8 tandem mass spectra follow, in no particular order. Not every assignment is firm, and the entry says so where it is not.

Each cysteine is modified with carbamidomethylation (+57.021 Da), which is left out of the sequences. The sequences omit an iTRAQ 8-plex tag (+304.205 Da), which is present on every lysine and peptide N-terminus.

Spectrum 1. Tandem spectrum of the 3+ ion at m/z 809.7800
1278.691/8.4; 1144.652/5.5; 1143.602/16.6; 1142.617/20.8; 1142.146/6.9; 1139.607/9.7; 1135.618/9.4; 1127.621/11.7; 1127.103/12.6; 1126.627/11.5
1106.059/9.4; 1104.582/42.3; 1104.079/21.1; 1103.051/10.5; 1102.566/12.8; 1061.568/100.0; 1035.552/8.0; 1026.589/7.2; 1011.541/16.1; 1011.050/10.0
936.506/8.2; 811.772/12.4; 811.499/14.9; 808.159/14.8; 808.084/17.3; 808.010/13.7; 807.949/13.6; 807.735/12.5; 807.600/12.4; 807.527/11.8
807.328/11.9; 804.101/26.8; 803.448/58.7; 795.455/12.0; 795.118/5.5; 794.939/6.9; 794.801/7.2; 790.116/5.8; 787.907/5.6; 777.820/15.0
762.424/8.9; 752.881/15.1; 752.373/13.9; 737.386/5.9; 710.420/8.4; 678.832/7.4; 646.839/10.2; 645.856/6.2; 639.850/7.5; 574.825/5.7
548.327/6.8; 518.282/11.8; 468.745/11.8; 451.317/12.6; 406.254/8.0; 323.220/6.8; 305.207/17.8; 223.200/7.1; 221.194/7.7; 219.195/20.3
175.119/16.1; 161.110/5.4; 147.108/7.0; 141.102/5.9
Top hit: TTTEQAVIAAAKEEAER isolated at M+1
Estimated probability: 60%
Not ruled out: -
Explained peaks:
803.448 → prec-18^3+
175.119 → y1
1126.627 → b16^2+
1011.050 → y16^2+
1278.691 → y9
936.506 → b6
406.254 → b1
1035.552 → b7
639.850 → y9^2+
1026.589 → b14^2+
737.386 → b4

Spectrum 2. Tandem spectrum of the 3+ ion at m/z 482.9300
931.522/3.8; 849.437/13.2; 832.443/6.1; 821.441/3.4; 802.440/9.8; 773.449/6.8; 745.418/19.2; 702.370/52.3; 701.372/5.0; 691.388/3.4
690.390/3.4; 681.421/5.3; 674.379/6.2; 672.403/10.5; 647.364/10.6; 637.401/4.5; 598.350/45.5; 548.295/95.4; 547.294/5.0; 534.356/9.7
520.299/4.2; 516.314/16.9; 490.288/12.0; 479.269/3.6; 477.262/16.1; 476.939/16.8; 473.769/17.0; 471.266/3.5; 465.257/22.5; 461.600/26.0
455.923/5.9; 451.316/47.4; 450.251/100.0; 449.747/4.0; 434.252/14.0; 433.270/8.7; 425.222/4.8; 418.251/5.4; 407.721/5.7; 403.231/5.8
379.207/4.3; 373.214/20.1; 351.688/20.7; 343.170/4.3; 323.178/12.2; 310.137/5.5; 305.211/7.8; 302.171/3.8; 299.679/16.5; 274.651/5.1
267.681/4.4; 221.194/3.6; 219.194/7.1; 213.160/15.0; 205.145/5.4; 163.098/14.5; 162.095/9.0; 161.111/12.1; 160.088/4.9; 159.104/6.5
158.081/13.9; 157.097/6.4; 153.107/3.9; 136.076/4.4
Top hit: Q(+0.98)NPGFM(+15.99)K
Estimated probability: 90%
Not ruled out: QN(+0.98)PGFM(+15.99)K (5%)
Too few site-determining ions to place the modification firmly.
Explained peaks under the best match:
450.251 → y5^2+
548.295 → b2
702.370 → b4
451.316 → y1
598.350 → y2
461.600 → prec-64^3+
373.214 → y3^2+
745.418 → y3
299.679 → y2^2+
434.252 → b1
849.437 → b5
802.440 → y4
534.356 → y2-64
305.211 → tag ion
674.379 → a4
418.251 → y5-64^2+
681.421 → y3-64
267.681 → y2-64^2+
520.299 → a2
821.441 → a5

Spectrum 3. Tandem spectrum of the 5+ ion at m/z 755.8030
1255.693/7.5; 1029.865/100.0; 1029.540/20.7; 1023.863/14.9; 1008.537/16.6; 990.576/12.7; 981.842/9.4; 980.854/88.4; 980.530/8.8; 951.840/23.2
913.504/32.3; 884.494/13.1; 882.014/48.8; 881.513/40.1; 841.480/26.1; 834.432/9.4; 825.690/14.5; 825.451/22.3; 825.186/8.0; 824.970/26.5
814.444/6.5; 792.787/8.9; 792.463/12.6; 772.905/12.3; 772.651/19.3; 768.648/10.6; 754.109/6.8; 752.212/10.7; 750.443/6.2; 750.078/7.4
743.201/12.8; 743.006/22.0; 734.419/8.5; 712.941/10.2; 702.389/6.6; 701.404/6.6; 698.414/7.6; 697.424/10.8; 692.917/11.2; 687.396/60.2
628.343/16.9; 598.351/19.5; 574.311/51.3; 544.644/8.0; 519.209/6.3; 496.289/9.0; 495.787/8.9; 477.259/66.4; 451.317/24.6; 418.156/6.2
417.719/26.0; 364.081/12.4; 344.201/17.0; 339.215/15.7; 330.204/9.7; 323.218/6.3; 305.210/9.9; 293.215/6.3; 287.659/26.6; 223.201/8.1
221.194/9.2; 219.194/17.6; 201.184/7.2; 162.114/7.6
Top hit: GDPIM(+15.99)SDSEFDSLKQDLKDEGSK isolated at M+1
Estimated probability: 95%
Not ruled out: -
Explained peaks:
1029.865 → y19^3+
980.854 → y18^3+
477.259 → b2
687.396 → b4
574.311 → b3
913.504 → y16^3+
841.480 → y14^3+
451.317 → y1
951.840 → y17^3+
884.494 → y15^3+
792.463 → y13^3+
692.917 → y7^2+
305.210 → tag ion
834.432 → b5
754.109 → y12^3+
814.444 → y9^2+
750.443 → y8^2+

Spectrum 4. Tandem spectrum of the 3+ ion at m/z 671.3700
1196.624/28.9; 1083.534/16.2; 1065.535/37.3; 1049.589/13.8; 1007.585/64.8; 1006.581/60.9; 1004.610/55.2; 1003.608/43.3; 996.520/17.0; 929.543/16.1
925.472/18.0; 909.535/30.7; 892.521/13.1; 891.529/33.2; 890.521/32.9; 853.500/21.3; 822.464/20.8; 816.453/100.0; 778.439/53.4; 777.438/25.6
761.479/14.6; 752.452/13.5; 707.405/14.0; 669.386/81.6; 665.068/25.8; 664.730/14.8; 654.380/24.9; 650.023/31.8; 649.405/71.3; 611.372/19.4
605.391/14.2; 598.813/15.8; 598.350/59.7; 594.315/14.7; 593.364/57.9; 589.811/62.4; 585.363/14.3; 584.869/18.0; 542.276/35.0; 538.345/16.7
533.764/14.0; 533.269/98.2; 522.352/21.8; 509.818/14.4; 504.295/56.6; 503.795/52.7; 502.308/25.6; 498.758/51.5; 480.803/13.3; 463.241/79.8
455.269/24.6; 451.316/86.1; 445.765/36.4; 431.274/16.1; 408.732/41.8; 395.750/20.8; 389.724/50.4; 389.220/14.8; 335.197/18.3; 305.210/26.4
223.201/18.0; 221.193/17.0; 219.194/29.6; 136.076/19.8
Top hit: AAM(+31.99)IAMASLFAM(+15.99)K
Estimated probability: 45%
Not ruled out: AAMIAM(+31.99)ASLFAM(+15.99)K (45%)
Too few site-determining ions to place the modification firmly.
Explained peaks under the best match:
816.453 → y4
451.316 → y1
669.386 → y3
598.350 → y2
408.732 → y4^2+
1065.535 → b8-18
1196.624 → b9
305.210 → tag ion
335.197 → y3^2+
925.472 → b6
1083.534 → b8
929.543 → y5
605.391 → y3-64
752.452 → y4-64

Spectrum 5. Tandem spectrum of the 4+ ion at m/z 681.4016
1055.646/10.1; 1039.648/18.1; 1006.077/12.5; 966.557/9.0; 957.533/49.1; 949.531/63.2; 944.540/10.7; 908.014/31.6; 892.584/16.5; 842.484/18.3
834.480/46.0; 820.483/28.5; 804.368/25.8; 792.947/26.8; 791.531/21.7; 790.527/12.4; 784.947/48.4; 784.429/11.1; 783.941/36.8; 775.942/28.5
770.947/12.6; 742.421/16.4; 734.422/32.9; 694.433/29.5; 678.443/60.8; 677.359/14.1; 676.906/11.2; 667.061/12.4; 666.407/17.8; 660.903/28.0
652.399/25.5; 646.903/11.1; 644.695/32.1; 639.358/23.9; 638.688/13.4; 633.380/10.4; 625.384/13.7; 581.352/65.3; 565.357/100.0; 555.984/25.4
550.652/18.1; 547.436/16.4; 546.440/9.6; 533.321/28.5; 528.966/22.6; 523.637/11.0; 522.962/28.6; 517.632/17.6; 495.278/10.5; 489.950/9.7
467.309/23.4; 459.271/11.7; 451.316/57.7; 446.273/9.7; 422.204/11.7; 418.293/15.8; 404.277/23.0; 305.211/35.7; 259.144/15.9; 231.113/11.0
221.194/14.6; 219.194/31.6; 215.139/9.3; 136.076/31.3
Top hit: VIGKNEAM(+31.99)TVFTLLNK
Estimated probability: 90%
Not ruled out: -
Explained peaks:
565.357 → y2
678.443 → y3
451.316 → y1
957.533 → b12-18^2+
783.941 → b9-18^2+
305.211 → tag ion
660.903 → b7^2+
792.947 → b9^2+
652.399 → b7-17^2+
404.277 → b1
791.531 → y4
842.484 → b10^2+
1039.648 → y6
892.584 → y5
742.421 → b8^2+
625.384 → b6^2+
676.906 → prec-18^4+
784.429 → b9-17^2+
966.557 → b12^2+

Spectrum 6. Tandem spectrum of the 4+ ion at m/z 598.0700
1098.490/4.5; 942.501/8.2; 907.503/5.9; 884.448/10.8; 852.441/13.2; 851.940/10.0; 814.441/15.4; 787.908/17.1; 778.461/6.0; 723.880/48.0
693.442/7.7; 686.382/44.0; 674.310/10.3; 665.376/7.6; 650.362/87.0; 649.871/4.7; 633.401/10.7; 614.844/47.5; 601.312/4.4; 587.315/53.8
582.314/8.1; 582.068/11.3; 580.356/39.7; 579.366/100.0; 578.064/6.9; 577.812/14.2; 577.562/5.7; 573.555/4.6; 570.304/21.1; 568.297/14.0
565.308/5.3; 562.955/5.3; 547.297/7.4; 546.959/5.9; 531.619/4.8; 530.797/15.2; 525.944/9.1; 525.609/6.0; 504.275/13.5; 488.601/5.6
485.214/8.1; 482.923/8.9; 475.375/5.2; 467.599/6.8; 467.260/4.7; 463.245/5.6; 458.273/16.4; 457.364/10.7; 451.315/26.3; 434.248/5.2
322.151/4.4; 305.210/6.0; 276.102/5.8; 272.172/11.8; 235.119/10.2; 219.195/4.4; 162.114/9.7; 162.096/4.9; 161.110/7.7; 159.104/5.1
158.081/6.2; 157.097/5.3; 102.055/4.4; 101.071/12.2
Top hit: VLREEEPAAM(+15.99)QQVESVPR isolated at M+1
Estimated probability: 99%
Not ruled out: -
Explained peaks:
650.362 → b9^2+
587.315 → y5
723.880 → b10^2+
614.844 → b8^2+
686.382 → y6
787.908 → b11^2+
458.273 → y4
814.441 → y7
530.797 → b6^2+
852.441 → b12^2+ isotope
101.071 → immonium Q
272.172 → y2
851.940 → b12^2+
942.501 → y8
305.210 → tag ion
276.102 → int(M(+15.99)Q)
463.245 → y8-17^2+
102.055 → immonium E

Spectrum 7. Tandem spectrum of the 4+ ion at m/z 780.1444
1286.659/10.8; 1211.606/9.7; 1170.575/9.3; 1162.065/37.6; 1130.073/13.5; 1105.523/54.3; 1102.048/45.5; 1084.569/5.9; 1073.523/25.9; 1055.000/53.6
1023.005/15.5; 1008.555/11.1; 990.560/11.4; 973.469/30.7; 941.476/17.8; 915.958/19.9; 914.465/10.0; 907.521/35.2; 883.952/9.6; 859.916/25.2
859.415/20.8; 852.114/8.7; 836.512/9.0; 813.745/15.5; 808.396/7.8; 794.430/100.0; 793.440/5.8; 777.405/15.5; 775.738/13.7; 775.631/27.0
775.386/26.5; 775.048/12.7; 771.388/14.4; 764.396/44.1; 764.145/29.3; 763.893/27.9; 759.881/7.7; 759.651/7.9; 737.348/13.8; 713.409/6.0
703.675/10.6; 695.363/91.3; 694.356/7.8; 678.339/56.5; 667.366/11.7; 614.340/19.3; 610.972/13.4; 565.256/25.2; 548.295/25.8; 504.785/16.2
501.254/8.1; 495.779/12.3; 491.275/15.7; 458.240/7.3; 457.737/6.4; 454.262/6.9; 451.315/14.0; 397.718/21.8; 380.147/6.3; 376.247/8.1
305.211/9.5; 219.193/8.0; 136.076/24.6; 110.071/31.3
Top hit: ADGFVLTYDISNRPSFDHVIGWM(+15.99)R isolated at M+1
Estimated probability: 90%
Not ruled out: ADGFVLTYDISNRPSFDHVIGW(+15.99)MR isolated at M+1 (5%)
Too few site-determining ions to place the modification firmly.
Explained peaks under the best match:
794.430 → b5
695.363 → b4
678.339 → y5
1105.523 → y18^2+
1055.000 → y17^2+
1102.048 → b17^2+
764.396 → prec-64^4+ 2nd isotope
1162.065 → y19^2+
907.521 → b6
110.071 → immonium H
973.469 → y16^2+
764.145 → prec-64^4+ isotope
763.893 → prec-64^4+
775.631 → prec-17^4+
775.386 → prec-18^4+
1073.523 → y18-64^2+
548.295 → b3
565.256 → y4
859.916 → y14^2+ isotope
136.076 → immonium Y
859.415 → y14^2+
915.958 → y15^2+
614.340 → y5-64
941.476 → y16-64^2+
491.275 → b2
813.745 → b19^3+
1023.005 → y17-64^2+
777.405 → y6
737.348 → y18^3+
1130.073 → y19-64^2+
610.972 → y15^3+
775.048 → y19^3+
667.366 → a4
990.560 → b7-18
1008.555 → b7
1286.659 → b9
703.675 → y17^3+
914.465 → y7
1211.606 → y20^2+
883.952 → y15-64^2+
305.211 → tag ion
1170.575 → b18^2+
376.247 → b1
501.254 → y4-64
458.240 → y7^2+ isotope
457.737 → y7^2+
380.147 → int(TYD)
713.409 → y6-64

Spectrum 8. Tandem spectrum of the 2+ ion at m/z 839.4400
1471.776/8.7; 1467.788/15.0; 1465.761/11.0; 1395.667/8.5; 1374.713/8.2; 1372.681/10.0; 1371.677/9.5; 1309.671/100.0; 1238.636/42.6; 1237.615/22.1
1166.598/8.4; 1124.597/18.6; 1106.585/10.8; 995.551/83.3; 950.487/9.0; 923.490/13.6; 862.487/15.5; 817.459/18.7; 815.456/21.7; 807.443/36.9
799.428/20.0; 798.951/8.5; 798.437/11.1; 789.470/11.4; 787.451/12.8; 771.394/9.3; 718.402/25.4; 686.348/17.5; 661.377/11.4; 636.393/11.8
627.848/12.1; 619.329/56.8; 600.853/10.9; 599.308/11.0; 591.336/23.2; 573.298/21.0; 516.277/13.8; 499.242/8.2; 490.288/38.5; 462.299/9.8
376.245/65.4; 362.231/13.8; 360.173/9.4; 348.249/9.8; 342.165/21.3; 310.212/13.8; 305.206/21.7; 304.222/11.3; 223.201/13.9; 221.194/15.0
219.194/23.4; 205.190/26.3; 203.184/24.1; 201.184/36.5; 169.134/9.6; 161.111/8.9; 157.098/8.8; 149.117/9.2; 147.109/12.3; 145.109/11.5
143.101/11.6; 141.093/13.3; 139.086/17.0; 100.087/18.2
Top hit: ANEPVLSM(+15.99)RP(+15.99)ID
Estimated probability: 60%
Not ruled out: -
Explained peaks:
376.245 → b1
619.329 → b3
490.288 → b2
591.336 → a3
815.456 → b5
342.165 → y3-18
799.428 → y7-64
310.212 → int(PVL)
516.277 → y4
787.451 → a5
599.308 → y5-64
348.249 → a1
462.299 → a2
360.173 → y3
499.242 → y4-17

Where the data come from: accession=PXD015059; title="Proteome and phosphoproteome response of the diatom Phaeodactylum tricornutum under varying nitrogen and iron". The sample is from Phaeodactylum tricornutum. Digest: trypsin. MS used: LTQ Orbitrap Velos.